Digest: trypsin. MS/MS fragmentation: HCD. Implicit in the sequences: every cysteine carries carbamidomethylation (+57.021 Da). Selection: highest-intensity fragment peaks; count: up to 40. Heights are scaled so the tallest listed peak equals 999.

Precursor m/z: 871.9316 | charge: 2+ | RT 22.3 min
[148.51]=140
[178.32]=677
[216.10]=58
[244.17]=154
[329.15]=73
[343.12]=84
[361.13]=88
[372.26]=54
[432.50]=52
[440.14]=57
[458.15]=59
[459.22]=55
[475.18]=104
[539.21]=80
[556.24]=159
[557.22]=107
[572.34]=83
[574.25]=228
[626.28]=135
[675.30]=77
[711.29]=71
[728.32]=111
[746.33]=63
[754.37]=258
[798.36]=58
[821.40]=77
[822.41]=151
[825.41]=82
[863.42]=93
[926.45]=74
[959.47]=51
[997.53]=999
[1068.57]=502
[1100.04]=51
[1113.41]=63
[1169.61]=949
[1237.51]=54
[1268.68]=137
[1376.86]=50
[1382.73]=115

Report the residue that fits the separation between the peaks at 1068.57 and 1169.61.
The spacing of 101.04 matches threonine (T), whose residue mass is 101.05.

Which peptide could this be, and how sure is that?
DSGTNVTAPAQEAEKPK [99%]

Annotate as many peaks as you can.
244.17 y2; 372.26 y3; 572.34 y5; 997.53 y9; 1068.57 y10; 1169.61 y11; 1268.68 y12; 1382.73 y13; 361.13 b4; 475.18 b5; 574.25 b6; 675.30 b7; 746.33 b8; 343.12 b4-H2O; 458.15 b5-NH3; 556.24 b6-H2O; 557.22 b6-NH3; 728.32 b8-H2O; 863.42 precursor-NH3++; 216.10 internal TN; 329.15 internal AQE; 626.28 internal PAQEAE

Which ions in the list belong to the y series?
y2, y3, y5, y9, y10, y11, y12 and y13.

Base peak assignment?
The ion y9 accounts for m/z 997.53: the last 9 residues (PAQEAEKPK), charge 1+.

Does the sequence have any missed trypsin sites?
No.